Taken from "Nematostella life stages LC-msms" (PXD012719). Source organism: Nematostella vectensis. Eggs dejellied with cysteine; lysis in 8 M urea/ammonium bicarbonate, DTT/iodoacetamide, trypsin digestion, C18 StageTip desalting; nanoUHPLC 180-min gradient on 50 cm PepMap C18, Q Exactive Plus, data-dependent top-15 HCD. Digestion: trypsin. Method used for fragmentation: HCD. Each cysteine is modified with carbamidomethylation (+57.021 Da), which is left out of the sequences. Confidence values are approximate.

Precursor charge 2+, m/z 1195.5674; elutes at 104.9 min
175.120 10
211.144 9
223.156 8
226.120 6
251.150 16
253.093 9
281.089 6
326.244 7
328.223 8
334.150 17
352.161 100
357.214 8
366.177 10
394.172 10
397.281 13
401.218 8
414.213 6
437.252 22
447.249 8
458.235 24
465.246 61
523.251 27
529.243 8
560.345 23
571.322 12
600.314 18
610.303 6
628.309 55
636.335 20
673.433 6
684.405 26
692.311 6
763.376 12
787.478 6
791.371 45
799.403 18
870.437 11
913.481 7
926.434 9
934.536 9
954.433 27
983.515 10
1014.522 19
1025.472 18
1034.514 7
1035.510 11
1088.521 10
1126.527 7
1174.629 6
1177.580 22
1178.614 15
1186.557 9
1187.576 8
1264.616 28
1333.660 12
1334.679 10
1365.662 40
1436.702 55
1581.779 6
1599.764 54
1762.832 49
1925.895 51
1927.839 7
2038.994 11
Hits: {"VDHLYYYATSYTNDILGPER": "99%"}
Precursor error: -1.0 ppm; Explained intensity: 75%; Cleavages seen: 16 of 19; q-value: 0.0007; From protein: Amidohydrolase 3 domain-containing protein (NEMVEDRAFT_v1g237634, A7T0L2); Residues: 160-179; Taxon: Nematostella vectensis
Fragment annotation:
175.120: y1
223.156: internal HL-CO
251.150: internal HL
253.093: internal DH
334.150: b3-H2O
352.161: b3
366.177: internal DHL
401.218: y3
414.213: internal HLY
437.252: a4
458.235: y4
465.246: b4
529.243: internal DHLY
571.322: y5
600.314: a5
610.303: b5-H2O
628.309: b5
684.405: y6
763.376: a6
791.371: b6
913.481: y8
954.433: b7
1014.522: y9
1025.472: b8
1088.521: y18^2+
1126.527: b9
1177.580: y10
1186.557: p-H2O^2+
1264.616: y11
1365.662: y12
1436.702: y13
1599.764: y14
1762.832: y15
1925.895: y16
2038.994: y17